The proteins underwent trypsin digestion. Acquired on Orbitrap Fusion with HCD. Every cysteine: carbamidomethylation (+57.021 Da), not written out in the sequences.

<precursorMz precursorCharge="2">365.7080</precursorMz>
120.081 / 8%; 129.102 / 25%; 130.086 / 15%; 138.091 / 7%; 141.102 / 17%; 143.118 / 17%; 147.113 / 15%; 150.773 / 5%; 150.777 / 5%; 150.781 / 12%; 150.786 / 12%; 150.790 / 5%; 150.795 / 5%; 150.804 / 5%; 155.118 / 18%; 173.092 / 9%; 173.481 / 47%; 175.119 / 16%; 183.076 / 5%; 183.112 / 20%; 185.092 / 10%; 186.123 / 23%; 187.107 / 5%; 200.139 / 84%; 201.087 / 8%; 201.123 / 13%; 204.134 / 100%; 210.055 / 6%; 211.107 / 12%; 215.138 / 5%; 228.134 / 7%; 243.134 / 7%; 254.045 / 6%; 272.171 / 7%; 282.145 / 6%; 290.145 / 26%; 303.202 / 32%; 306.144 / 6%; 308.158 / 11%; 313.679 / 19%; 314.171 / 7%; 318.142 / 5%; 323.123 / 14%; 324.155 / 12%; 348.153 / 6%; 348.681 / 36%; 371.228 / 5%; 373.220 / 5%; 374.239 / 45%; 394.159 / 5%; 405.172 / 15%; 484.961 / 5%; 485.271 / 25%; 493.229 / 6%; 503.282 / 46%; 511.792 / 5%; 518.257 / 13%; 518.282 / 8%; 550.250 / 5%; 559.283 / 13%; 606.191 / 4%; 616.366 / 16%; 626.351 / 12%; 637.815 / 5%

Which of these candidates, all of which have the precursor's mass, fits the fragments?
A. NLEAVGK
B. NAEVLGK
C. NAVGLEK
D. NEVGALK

NLEAVGK, choice A. Matched b and y fragment ions: 7 for A, 3 for B, 2 for C and 2 for D.

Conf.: very strong
Fragment annotation: 204.134 y2 | 200.139 a2 | 503.282 y5 | 374.239 y4 | 303.202 y3 | 485.271 y5-H2O | 129.102 y1-H2O | 186.123 y2-H2O | 616.366 y6 | 147.113 y1 | 130.086 y1-NH3 | 211.107 b2-NH3 | 173.092 internal-EA-CO | 201.087 internal-EA | 243.134 internal-LE | 314.171 internal-LEA | 228.134 b2 | 183.076 internal-EA-H2O | 187.107 y2-NH3 | 215.138 internal-LE-CO